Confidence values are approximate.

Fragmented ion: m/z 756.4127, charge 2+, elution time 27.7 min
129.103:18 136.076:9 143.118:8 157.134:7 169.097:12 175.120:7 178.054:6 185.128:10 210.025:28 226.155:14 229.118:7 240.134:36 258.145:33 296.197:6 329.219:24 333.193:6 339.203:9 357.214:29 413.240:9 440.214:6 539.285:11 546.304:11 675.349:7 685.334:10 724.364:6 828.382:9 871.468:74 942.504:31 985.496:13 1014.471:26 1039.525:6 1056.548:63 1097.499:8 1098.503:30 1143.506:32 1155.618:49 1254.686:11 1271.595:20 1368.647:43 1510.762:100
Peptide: VSAVVNAPVENVWK - 99%
PTMs: none | Chemical formula: C69H110N18O20 | Precursor error: -2.3 ppm | Intensity explained: 52% | Bonds covered: 8 of 13 | Protein match: SRPBCC family protein (ACA1_320820, L8GUW6) | Position in protein: 7-20
Fragment annotation: y1-H2O at 129.103 | b2-H2O at 169.097 | internal VE at 229.118 | b3-H2O at 240.134 | b3 at 258.145 | a4 at 329.219 | y2 at 333.193 | b4-H2O at 339.203 | b4 at 357.214 | internal PVEN at 440.214 | internal PVENV at 539.285 | y4 at 546.304 | y5 at 675.349 | y7 at 871.468 | y8 at 942.504 | y9-NH3 at 1039.525 | y9 at 1056.548 | y10 at 1155.618 | y11 at 1254.686

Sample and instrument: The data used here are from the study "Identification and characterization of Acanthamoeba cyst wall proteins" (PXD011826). Derived from Acanthamoeba castellanii str. Neff. The sample: strain: Neff; material: purified mature cyst walls. The sample was digested using trypsin.